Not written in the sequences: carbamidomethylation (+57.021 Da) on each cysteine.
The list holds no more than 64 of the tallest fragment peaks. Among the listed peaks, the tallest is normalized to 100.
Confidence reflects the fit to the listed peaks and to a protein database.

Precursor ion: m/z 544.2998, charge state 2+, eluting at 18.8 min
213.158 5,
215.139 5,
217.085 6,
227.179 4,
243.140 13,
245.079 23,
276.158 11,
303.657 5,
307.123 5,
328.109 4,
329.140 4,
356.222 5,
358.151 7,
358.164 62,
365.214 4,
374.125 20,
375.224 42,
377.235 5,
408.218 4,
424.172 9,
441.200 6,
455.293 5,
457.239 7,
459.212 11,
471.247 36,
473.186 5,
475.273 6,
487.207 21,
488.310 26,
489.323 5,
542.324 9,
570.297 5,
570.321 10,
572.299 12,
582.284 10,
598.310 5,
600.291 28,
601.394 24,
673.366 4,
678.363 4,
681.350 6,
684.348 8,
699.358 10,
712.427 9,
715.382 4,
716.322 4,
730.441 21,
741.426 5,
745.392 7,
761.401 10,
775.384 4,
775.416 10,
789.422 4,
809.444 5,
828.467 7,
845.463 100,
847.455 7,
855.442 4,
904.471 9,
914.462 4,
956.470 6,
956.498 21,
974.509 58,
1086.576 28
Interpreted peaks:
* 276.158 = y2
* 375.224 = y3
* 488.310 = y4
* 601.394 = y5
* 730.441 = y6
* 845.463 = y7
* 974.509 = y8
* 243.140 = b2
* 358.164 = b3
* 487.207 = b4
* 600.291 = b5
* 712.427 = y6-18
* 956.498 = y8-18
* 582.284 = b5-18
* 215.139 = a2
* 459.212 = a4
* 572.299 = a5
* 217.085 = int ED-28
* 245.079 = int ED
* 356.222 = int ELI
* 471.247 = int DELI
ID: LEDELIVEK
How sure: almost certain, 99%
Elemental formula: C48H82N10O18; Theoretical neutral mass: 1086.5809 Da; Mass error: +3.9 ppm; Share of listed intensity explained: 65%; Backbone bonds with an ion: 7 of 8

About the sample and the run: Cleaved with trypsin. The instrument used was timsTOF Pro.